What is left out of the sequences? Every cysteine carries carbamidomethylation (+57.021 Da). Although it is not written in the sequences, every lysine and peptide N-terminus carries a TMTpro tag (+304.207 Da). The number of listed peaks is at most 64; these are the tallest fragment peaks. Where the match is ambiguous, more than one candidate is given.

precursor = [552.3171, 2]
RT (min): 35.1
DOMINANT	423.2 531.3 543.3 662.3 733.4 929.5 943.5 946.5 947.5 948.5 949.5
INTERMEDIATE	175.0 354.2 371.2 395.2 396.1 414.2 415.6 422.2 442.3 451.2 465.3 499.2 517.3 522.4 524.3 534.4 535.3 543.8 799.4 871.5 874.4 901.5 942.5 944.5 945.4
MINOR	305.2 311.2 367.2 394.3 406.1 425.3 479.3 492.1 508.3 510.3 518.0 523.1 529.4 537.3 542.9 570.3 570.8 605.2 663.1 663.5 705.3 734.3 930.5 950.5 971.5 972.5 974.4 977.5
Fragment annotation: y1 +R at 175.0; y3 +PV at 371.2; b2 +HG at 499.2; b4 +YA at 733.4; b6 +PV at 929.5; y3-NH3 at 354.2; y4-NH3 at 425.3; a1 at 414.2; a6 at 901.5; b1 or y4 at 442.3; y6 or b3 at 662.3; parent-H2O 2+ at 543.3; b4 iso1 at 734.3; b6 iso1 at 930.5
Top candidate: HGYAPVR
Confidence: confident, 98%
Close rivals: n/a
Modified residues: only the fixed ones; Mass error: -1.1 ppm; Intensity explained: 25%; Cleavages seen: 3 of 6; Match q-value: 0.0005; From protein: N-acetyltransferase domain-containing protein (KY5_1350c, A0A291Q4D2); Protein positions: 135-141; Observed mass: 1102.620 Da; Residues whose order the peaks leave open: H1-G2, Y3-A4, P5-V6

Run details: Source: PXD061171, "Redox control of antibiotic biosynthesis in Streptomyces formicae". Sample origin: Streptomyces formicae. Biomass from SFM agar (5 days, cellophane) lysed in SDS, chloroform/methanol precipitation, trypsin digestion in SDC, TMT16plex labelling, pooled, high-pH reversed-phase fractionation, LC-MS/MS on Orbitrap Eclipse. Experimental condition: material: whole-cell biomass; medium: SFM agar; time: 5 days growth. The peptides come from proteins digested with trypsin. For these measurements the instrument was Orbitrap Eclipse and fragmentation was done by CID. The fragment scans are low resolution (about ±0.5 m/z).